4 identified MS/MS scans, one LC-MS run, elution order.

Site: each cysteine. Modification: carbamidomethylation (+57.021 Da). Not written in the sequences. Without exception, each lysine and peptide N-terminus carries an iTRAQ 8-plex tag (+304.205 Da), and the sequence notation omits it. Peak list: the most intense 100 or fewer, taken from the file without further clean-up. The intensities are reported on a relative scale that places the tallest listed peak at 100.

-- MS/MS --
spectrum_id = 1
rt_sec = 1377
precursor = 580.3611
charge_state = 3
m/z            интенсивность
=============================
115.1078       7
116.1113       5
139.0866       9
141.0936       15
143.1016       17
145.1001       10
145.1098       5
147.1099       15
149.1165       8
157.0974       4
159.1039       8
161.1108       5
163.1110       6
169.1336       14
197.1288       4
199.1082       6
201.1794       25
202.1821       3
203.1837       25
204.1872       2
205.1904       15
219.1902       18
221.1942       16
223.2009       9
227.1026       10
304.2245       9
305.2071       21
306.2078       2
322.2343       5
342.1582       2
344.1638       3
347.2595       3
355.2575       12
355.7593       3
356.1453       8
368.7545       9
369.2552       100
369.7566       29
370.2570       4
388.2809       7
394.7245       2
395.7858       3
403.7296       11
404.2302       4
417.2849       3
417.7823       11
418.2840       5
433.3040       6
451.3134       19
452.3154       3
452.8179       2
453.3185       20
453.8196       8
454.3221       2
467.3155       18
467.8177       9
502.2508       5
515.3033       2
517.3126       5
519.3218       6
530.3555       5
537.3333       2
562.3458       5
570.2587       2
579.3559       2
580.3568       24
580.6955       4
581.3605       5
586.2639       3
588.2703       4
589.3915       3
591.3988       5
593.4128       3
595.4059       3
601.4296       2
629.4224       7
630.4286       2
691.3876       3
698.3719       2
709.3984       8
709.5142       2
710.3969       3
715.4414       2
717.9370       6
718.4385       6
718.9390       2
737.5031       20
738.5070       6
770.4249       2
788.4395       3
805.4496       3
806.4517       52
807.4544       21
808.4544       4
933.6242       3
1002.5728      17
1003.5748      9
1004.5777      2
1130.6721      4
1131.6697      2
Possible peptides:
1. KPVPEEK, confident
Modifications: only the fixed ones; Precursor error: -8.2 ppm; Cleavages seen: 5 of 6; Species: Sus scrofa
Peak labels: reporter (115.11); reporter (116.11); tag ion (305.21); tag ion M+1 (306.21); b1^2+ (369.26); b1^2+ M+1 (369.76); b1^2+ M+2 (370.26); y4-H2O^2+ (394.72); y4^2+ (403.73); y4^2+ M+1 (404.23); b2^2+ (417.78); b2^2+ M+1 (418.28); y1-H2O (433.30); y1 (451.31); y1 M+1 (452.32); b3^2+ (467.32); b3^2+ M+1 (467.82); y2-H2O (562.35); precursor^3+ (580.36); precursor^3+ M+1 (580.70); y3-H2O (691.39); y3 (709.40); a1 (709.51); y3 M+1 (710.40); b1 (737.50); b1 M+1 (738.51); y4-H2O (788.44); y4 (806.45); y4 M+1 (807.45); y4 M+2 (808.45); b3 (933.62); y6 (1002.57); y6 M+1 (1003.57); y6 M+2 (1004.58)

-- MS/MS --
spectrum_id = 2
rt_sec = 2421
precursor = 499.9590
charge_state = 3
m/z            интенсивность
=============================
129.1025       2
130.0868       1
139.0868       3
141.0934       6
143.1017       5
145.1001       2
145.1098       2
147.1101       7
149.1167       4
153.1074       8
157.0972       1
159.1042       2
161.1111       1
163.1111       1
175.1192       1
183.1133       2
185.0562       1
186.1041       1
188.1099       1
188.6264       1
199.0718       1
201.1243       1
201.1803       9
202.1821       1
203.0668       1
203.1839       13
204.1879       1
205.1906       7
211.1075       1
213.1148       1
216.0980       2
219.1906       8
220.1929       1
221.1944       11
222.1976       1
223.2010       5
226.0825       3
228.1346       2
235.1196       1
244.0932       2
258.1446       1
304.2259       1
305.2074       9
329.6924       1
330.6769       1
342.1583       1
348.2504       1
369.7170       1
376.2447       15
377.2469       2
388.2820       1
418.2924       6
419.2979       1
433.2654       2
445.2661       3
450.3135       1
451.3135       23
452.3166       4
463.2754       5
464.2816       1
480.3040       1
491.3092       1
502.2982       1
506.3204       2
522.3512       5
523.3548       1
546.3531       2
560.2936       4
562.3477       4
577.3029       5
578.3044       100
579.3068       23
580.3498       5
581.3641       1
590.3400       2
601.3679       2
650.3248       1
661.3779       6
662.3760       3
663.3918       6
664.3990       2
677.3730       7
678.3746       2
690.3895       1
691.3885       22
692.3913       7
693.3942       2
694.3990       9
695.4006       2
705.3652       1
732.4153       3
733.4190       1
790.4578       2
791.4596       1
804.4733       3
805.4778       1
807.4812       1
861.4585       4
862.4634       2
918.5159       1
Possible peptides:
1. ASDILNEK, confident
Modifications: only the fixed ones; Precursor error: -7.2 ppm; Cleavages seen: 7 of 7
Peak labels: int NE-CO (216.10); int NE-H2O (226.08); int LN (228.13); int NE (244.09); tag ion (305.21); a1 (348.25); b1 (376.24); b1 M+1 (377.25); b2-H2O (445.27); y1 (451.31); y1 M+1 (452.32); b2 (463.28); b2 M+1 (464.28); b3-H2O (560.29); y2-H2O (562.35); b3 (578.30); b3 M+1 (579.31); y2 (580.35); a4 (663.39); a4 M+1 (664.40); y3-NH3 (677.37); y3-NH3 M+1 (678.37); b4 (691.39); b4 M+1 (692.39); b4 M+2 (693.39); y3 (694.40); y3 M+1 (695.40); y4-NH3 (790.46); y4-NH3 M+1 (791.46); b5 (804.47); b5 M+1 (805.48); y4 (807.48); b6 (918.52)

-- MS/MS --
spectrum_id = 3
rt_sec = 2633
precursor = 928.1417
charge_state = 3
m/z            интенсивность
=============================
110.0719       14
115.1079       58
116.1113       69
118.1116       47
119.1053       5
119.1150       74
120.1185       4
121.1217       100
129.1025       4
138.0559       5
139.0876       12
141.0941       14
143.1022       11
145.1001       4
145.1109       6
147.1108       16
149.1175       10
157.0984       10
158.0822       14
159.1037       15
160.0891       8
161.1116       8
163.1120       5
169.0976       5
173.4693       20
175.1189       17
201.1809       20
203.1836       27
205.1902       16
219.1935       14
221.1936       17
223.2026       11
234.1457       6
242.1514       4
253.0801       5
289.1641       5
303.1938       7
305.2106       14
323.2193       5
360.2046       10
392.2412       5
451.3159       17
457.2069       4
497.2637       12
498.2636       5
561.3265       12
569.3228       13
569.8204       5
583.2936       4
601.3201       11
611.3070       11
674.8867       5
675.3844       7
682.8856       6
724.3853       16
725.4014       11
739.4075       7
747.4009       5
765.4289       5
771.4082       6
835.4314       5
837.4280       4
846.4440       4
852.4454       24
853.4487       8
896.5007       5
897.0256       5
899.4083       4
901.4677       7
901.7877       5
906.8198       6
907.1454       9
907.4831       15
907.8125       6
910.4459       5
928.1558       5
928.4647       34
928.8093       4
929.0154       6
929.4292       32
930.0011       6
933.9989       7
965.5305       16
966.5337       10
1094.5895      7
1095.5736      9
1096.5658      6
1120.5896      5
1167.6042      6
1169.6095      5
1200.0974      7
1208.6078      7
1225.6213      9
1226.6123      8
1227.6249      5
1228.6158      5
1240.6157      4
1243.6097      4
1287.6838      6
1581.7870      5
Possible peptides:
1. KM[Oxidation]EGDLNEM[Oxidation]EIQLNHANR, confident
Modifications: oxidation on M2 and oxidation on M9; Precursor error: +1.2 ppm; Cleavages seen: 10 of 17
Peak labels: H immonium (110.07); reporter (115.11); reporter (116.11); reporter (118.11); reporter (119.11); reporter (119.12); reporter (120.12); reporter (121.12); y1 (175.12); y2 (289.16); y3 (360.20); y4 (497.26); y4 M+1 (498.26); y5 (611.31); y6 (724.39); b8^2+ (771.41); y7-NH3 (835.43); y7 (852.45); y7 M+1 (853.45); y8 (965.53); y8 M+1 (966.53); y9 (1094.59)

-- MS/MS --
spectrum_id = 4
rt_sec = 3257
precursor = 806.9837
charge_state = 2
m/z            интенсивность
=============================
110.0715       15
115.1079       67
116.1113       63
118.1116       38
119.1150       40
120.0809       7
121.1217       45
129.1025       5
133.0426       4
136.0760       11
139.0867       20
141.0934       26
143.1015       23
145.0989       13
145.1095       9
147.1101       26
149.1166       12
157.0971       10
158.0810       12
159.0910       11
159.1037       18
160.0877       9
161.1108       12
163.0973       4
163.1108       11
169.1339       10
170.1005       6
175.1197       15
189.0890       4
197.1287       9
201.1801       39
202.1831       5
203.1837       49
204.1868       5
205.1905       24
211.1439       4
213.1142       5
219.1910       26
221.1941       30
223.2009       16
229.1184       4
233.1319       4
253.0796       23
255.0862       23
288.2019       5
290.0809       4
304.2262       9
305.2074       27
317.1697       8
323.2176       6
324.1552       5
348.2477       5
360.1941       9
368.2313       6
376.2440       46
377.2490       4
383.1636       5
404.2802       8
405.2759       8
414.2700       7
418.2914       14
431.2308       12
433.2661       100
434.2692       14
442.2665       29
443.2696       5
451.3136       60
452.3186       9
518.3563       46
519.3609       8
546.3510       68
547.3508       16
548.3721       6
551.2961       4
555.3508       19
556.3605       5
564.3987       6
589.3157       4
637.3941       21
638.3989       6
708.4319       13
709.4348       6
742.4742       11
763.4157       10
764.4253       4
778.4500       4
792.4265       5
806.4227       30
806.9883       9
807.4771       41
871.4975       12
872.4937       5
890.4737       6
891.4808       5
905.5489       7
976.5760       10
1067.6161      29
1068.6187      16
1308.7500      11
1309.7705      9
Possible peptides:
1. AGIPVYAWK, confident
Modifications: only the fixed ones; Precursor error: -4.3 ppm; Cleavages seen: 7 of 8
Peak labels: reporter (115.11); reporter (116.11); reporter (118.11); reporter (119.12); reporter (121.12); Y immonium (136.08); W immonium (159.09); a1 (348.25); b1 (376.24); b1 M+1 (377.25); a2 (405.28); int PVYA (431.23); b2 (433.27); b2 M+1 (434.27); y1 (451.31); y1 M+1 (452.32); a3 (518.36); a3 M+1 (519.36); b3 (546.35); b3 M+1 (547.35); y2 (637.39); y2 M+1 (638.40); y3 (708.43); y3 M+1 (709.43); b5 (742.47); precursor^2+ (806.99); y4 (871.50); y4 M+1 (872.49); b6 (905.55); b7 (976.58); y6 (1067.62); y6 M+1 (1068.62)

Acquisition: Sample species: Sus scrofa domesticus. The sample: run type: fraction series; strain: Duroc x Landrace x Large White crossbred; material: longissimus dorsi skeletal muscle; multiplexed diets: control (1.31% lysine), lysine deficiency (0.83% lysine), lysine rescue, pooled reference; fraction: 8. Digest: trypsin. Which instrument and fragmentation? Orbitrap Fusion and HCD.